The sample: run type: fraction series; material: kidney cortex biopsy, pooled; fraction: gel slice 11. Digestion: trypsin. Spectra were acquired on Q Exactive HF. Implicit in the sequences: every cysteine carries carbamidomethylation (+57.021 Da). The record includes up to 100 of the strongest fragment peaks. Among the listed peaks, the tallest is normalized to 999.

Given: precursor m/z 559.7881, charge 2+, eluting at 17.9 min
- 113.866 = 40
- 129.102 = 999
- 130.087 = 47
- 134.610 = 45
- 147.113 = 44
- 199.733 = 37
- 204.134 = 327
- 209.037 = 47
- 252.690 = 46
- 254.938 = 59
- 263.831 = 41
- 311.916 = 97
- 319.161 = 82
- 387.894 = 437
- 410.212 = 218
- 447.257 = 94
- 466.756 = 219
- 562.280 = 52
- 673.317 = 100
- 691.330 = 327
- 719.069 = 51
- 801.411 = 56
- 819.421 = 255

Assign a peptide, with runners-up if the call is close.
{"ADIKEDKDGK": 0.99}

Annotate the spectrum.
147.11 is y1+ +K | 204.13 is y2+ +G | 319.16 is y3+ +D | 447.26 is y4+ +K | 562.28 is y5+ +D | 691.33 is y6+ +E | 819.42 is y7+ +K | 410.21 is y7++ | 466.76 is y8++ +I | 129.10 is y1-H2O+ | 130.09 is y1-NH3+ | 673.32 is y6-H2O+ | 801.41 is y7-H2O+

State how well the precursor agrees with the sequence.
Computed m/z 559.7880, giving +0.1 ppm error.

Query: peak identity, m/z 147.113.
Peak m/z 147.113 -> y1+: the last residue (K), charge 1+.

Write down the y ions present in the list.
y1, y2, y3, y4, y5, y6, y7 and y8.